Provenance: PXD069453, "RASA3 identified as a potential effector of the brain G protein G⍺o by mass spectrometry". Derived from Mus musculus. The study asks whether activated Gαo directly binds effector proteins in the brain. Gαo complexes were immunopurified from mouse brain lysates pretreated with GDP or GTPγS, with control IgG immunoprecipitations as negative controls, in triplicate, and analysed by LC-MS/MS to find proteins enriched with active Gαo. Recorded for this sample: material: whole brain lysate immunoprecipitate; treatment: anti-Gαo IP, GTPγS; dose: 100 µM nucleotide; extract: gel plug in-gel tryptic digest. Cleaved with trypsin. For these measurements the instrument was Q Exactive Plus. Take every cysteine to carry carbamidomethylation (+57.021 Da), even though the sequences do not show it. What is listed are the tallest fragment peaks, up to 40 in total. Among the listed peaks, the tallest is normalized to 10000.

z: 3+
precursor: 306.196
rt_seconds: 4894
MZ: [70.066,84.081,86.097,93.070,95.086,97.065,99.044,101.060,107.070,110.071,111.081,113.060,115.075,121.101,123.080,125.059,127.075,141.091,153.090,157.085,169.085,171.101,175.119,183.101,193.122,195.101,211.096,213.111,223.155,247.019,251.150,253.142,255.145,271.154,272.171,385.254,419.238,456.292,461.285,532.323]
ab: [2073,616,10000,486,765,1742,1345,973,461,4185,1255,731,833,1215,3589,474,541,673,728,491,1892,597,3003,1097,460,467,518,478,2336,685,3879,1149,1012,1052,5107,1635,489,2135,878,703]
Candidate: HIPLALPR
Probability correct: 99%
Modified residues: none | Chemical formula: C43H73N13O9 | Intensity explained: 59% | Source protein: RAS protein activator like 2 (Rasal2, E9PW37) | Organism: Mus musculus
Identified fragments:
y1: 175.119
y2: 272.171
y3: 385.254
y4: 456.292
b2: 251.150
b4: 461.285
b5: 532.323
y2-NH3: 255.145
a2: 223.155
imm P: 70.066
imm L/I: 86.097
imm H: 110.071